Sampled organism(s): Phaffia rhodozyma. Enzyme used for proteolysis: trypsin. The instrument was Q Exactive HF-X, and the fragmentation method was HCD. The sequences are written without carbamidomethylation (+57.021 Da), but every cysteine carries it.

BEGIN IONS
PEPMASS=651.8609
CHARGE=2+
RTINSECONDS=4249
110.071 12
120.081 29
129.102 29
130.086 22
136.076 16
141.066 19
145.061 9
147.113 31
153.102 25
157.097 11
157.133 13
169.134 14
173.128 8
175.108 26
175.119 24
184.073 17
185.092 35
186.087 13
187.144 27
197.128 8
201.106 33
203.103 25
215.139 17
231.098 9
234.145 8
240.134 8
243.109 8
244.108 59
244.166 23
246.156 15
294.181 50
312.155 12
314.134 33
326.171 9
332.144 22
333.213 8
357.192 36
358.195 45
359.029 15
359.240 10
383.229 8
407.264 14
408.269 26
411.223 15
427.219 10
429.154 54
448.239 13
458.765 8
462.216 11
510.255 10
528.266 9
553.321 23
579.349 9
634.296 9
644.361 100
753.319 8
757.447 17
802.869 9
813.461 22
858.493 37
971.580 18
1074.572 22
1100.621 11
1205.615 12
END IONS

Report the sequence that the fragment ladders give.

The 2+ precursor ion, m/z 651.8609, has neutral mass 1301.707 Da.

y-ion series, C-terminus onward, starting at 19.018 (water plus a proton):
y1 147.113: +128.095 = K
y2 234.145: +87.032 = S
y3 333.213: +99.068 = V
y4 448.239: +115.026 = D
y6 644.361: +196.122 = a gap consistent with P + V
y7 757.447: +113.086 = L/I
y8 858.493: +101.046 = T
y9 971.580: +113.087 = L/I
y10 1100.621: +129.041 = E
Last y ion to MH+: 202.09 = a gap consistent with A + M, or T + T

Start at 1.007 (a proton) and follow the b series from the N-terminus:
b2 203.103: +202.096 = a gap consistent with A + M, or T + T
b3 332.144: +129.041 = E

Reading, N- to C-terminus: (202.096 Da)ELTL(196.122 Da)DVSK (unresolved stretches are given as masses). L stands for leucine or isoleucine, which have the same mass.

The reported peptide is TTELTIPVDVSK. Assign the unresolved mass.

The gap of 202.096 is TT, calculated 202.095.
The gap of 196.122 is PV, calculated 196.121.
Calculated mass 1301.708 Da; observed 1301.707 Da.

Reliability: 0.99
What each peak is: 129.102 y1-H2O, 130.086 y1-NH3, 147.113 y1, 175.108 a2, 185.092 b2-H2O, 203.103 b2, 234.145 y2, 312.155 PVD internal, 314.134 b3-H2O, 332.144 b3, 333.213 y3, 411.223 PVDV internal, 427.219 b4-H2O, 448.239 y4, 528.266 b5-H2O, 644.361 y6, 757.447 y7, 858.493 y8, 971.580 y9, 1100.621 y10